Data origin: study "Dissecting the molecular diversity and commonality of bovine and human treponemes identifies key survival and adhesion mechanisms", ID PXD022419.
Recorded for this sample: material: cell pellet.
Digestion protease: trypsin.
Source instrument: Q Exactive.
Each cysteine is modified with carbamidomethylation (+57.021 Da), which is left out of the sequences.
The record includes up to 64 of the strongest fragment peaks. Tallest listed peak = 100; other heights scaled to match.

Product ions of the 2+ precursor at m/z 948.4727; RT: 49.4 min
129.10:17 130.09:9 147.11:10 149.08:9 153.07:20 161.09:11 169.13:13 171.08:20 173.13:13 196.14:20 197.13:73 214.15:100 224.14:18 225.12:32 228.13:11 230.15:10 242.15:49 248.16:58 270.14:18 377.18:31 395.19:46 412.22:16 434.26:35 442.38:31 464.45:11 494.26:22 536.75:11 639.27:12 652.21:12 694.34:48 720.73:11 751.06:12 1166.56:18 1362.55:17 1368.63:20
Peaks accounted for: {"147.11": "y1+", "248.16": "y2+", "434.26": "y4+", "694.34": "y6+", "242.15": "b2+", "129.10": "y1-H2O+", "130.09": "y1-NH3+", "230.15": "y2-H2O+", "224.14": "b2-H2O+", "225.12": "b2-NH3+", "412.22": "b4-H2O+", "214.15": "a2+"}
Ranked matches: {"QLSTVNSGSNTIMESVTK": "90%"}
Mods: none | Calculated monoisotopic mass: 1894.9306 Da | Share of listed intensity explained: 47% | Backbone bonds with an ion: 5 of 17 | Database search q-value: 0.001 | Protein: Methyl-accepting transducer domain-containing protein (HMPREF9195_01724, A0AA87TEA7) | Protein positions: 503-520 | Residues the ladder does not order: Q1-L2, S3-I12, M13-E14, S15-V16